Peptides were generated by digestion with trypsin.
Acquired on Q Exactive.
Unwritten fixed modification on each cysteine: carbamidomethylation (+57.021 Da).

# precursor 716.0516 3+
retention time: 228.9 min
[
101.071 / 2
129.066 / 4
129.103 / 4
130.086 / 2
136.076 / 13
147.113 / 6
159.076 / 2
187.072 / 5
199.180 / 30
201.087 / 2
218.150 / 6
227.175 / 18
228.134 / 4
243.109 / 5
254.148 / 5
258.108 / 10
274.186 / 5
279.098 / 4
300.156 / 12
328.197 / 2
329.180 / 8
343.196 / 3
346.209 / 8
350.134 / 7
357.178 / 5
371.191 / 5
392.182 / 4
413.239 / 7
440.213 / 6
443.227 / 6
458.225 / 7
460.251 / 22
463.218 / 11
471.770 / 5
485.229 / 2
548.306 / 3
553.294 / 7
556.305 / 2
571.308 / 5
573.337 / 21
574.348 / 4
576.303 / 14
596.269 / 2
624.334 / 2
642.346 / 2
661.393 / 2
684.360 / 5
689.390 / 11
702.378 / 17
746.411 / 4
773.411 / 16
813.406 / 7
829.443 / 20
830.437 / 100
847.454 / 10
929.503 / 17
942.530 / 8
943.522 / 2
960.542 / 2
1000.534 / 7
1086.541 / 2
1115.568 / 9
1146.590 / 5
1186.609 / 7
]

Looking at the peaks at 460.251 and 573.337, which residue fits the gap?
The gap is 113.086, which matches leucine or isoleucine (L/I), residue mass 113.084.

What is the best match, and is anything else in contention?
ILYDALGTLADAVGAELNQAK 0.99

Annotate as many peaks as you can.
101.071 is immonium Q, 129.066 is GA internal, 129.103 is y1-18, 130.086 is y1-17, 136.076 is immonium Y, 147.113 is y1, 159.076 is GT internal, 187.072 is DA internal, 199.180 is a2, 201.087 is AE internal, 218.150 is y2, 227.175 is b2, 228.134 is LN internal, 243.109 is NQ internal, 258.108 is ADA internal, 279.098 is YD internal, 300.156 is DAL internal, 328.197 is y3-18, 329.180 is y3-17, 343.196 is ALGT internal, 346.209 is y3, 350.134 is YDA internal, 357.178 is ELN internal, 371.191 is LADA internal, 392.182 is LYD internal, 443.227 is y4-17, 460.251 is y4, 463.218 is LYDA internal, 548.306 is a5, 556.305 is y5-17, 573.337 is y5, 576.303 is b5, 661.393 is a6, 684.360 is y6-18, 689.390 is b6, 702.378 is y6, 746.411 is b7, 773.411 is y7, 813.406 is y8-17, 829.443 is b8-18, 830.437 is y8, 847.454 is b8, 929.503 is y9, 942.530 is b9-18, 960.542 is b9, 1000.534 is y10, 1115.568 is y11, 1186.609 is y12

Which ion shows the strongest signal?
The ion at m/z 830.437 is y8, corresponding to the last 8 residues (GAELNQAK), charge 1+.

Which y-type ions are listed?
y1, y2, y3, y4, y5, y6, y7, y8, y9, y10, y11 and y12.

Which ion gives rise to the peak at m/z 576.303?
That's b5 at m/z 576.303, in other words the first 5 residues (ILYDA), charge 1+.

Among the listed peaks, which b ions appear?
b2, b5, b6, b7, b8 and b9.